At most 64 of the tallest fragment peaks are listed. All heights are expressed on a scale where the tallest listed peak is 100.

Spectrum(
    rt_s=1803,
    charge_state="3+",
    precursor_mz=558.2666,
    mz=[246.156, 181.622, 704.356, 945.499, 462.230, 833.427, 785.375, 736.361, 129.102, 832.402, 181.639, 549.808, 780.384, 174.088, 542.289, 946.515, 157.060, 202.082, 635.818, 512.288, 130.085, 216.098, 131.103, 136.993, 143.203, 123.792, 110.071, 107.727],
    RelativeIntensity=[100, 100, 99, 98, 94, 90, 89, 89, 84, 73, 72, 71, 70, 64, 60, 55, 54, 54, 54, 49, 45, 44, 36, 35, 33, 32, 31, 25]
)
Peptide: NSSNTSHLQEISEAR (confidence 99%)
Mods: none
Monoisotopic mass: 1671.7812 Da
Error: -2.0 ppm
Share of listed intensity explained: 40%
Backbone bonds with an ion: 6 of 14
Neutral mass: 1671.778 Da
Cleavage: one end was not made by the enzyme
Order not fixed by the main ion series: N1-S2, S3-N4, T5-H7, L8-Q9, E10-I11, S12-E13, A14-R15
Peak assignments: 246.156 y2 +AR | 462.230 y4 +SE | 704.356 y6 +EI | 945.499 y8 +LQ | 635.818 y11++ +TSH | 736.361 y13++ +SN | 202.082 b2 +NS | 174.088 a2 | 216.098 internal NT | 110.071 H immonium

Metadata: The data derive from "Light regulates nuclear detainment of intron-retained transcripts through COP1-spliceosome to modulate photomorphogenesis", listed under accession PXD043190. Material from Arabidopsis thaliana was analysed. Recorded for this sample: genotype: DCS2 overexpression (YFP tag); treatment: immunoprecipitation bait DCS2 (YFP tag). Enzyme used for proteolysis: trypsin. Peptides were fragmented with HCD and the spectra were recorded on Orbitrap Fusion.